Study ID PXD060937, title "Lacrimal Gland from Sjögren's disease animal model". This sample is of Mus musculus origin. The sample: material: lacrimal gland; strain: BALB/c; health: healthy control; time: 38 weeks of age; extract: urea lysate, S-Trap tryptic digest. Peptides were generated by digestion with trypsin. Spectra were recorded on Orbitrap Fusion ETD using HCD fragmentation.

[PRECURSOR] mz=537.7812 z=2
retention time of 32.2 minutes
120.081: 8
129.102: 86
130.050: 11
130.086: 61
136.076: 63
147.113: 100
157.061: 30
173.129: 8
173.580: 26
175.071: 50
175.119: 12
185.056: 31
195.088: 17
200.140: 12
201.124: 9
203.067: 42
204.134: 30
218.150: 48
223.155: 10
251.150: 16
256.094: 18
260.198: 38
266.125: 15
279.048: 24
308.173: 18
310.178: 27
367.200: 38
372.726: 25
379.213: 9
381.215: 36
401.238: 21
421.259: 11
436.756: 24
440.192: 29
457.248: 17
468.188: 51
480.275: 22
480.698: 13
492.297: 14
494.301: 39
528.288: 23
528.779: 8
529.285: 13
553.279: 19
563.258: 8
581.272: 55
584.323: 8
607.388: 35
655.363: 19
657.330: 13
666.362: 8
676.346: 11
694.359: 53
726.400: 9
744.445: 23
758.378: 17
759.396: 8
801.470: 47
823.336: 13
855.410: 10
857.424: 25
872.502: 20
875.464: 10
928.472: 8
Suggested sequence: DSAGHILYAK
Assignment confidence: 99%
PTMs: none
Formula: C48H75N13O15
Calculated monoisotopic mass: 1073.5506 Da
Precursor error: -2.5 ppm
Matched intensity: 73%
Cleavages seen: 9 of 9
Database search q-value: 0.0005
Species: Mus musculus
Observed mass: 1073.548 Da
Peptide ends: one end was not made by the enzyme
Order not shown by the fragments: none
Peak annotations:
- y1, 147.113
- y2, 218.150
- y3, 381.215
- y4, 494.301
- y5, 607.388
- y6, 744.445
- y6^2+, 372.726
- y7, 801.470
- y7^2+, 401.238
- y8, 872.502
- y8^2+, 436.756
- y9^2+, 480.275
- b2, 203.067
- b5, 468.188
- b6, 581.272
- b7, 694.359
- b8, 857.424
- b9, 928.472
- y1-H2O, 129.102
- y1-NH3, 130.086
- y2-H2O, 200.140
- y2-NH3, 201.124
- b2-H2O, 185.056
- b3-H2O, 256.094
- b6-H2O, 563.258
- b7-H2O, 676.346
- a2, 175.071
- a5, 440.192
- a6, 553.279
- a7, 666.362
- prec-H2O^2+, 528.779
- internal-GH, 195.088
- internal-HI-CO, 223.155
- internal-HI, 251.150
- internal-AGH, 266.125
- internal-GHI, 308.173
- internal-AGHI, 379.213
- internal-GHIL, 421.259
- Imm-Y, 136.076